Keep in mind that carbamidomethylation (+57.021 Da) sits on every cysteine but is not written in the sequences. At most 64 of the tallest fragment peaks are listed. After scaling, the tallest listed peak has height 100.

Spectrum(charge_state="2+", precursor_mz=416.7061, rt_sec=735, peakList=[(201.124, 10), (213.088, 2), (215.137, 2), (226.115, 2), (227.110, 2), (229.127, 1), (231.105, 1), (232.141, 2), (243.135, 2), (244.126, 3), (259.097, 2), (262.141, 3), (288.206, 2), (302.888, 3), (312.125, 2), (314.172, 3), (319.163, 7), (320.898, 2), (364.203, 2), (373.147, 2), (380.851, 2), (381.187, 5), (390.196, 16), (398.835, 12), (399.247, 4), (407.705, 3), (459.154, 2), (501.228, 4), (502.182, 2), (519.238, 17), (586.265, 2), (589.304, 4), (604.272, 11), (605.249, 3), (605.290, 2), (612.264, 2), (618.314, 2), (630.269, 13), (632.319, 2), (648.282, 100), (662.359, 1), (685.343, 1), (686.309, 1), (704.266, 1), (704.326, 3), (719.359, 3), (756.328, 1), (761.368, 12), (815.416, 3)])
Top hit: ALEEAGDK, 99%
Calculated monoisotopic mass: 831.3974 Da | Intensity explained: 65% | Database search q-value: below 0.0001 | Precursor neutral mass: 831.398 Da | Residues the ladder does not order: none
Peak labels:
* 262.141 = y2
* 319.163 = y3
* 390.196 = y4
* 519.238 = y5
* 648.282 = y6
* 761.368 = y7
* 381.187 = y7++
* 314.172 = b3
* 686.309 = b7
* 244.126 = y2-H2O
* 501.228 = y5-H2O
* 630.269 = y6-H2O
* 407.705 = precursor-H2O++
* 243.135 = int. LE

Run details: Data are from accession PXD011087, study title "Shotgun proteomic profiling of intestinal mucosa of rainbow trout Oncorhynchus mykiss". The biological source of the sample is Oncorhynchus mykiss. Sample details: material: posterior intestinal mucosa; treatment: Yersinia ruckeri biotype 2 (A7959-11) bath exposure; time: 3 days post exposure; extract: FASP tryptic digest. enzyme=trypsin. The instrument was TripleTOF 5600.